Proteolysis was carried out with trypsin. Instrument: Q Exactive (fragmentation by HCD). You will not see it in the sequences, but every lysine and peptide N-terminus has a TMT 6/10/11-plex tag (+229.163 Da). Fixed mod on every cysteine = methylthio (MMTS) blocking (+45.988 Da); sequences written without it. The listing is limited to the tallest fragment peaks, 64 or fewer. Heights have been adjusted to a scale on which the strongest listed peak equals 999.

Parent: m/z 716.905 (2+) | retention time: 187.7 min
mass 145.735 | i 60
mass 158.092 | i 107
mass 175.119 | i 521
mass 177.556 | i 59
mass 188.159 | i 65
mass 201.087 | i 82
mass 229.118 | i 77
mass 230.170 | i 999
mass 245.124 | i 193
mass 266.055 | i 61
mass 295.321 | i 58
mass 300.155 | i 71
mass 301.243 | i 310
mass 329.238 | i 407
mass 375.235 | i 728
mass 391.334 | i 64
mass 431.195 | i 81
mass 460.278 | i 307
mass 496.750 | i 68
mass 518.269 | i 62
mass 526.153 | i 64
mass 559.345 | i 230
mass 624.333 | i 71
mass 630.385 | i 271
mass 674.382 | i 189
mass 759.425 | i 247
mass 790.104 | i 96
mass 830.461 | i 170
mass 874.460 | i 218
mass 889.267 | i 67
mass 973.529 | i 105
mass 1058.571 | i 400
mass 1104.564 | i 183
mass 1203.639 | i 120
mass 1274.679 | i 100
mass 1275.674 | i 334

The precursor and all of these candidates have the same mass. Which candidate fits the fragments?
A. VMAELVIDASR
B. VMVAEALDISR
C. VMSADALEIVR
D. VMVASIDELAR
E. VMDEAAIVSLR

Choice B, VMVAEALDISR. How many b and y ions does each candidate match? 5 for A, 13 for B, 5 for C, 8 for D and 7 for E.

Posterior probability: 99%
Fragment matches: y1-NH3 158.092, y1 175.119, internal AE 201.087, internal LD 229.118, intact tag 230.170, y2-NH3 245.124, internal VAE 300.155, a1 301.243, b1 329.238, y3 375.235, internal MVAE 431.195, b2 460.278, b3 559.345, b4 630.385, y6 674.382, b5 759.425, b6 830.461, y8 874.460, y9 973.529, b8 1058.571, y10 1104.564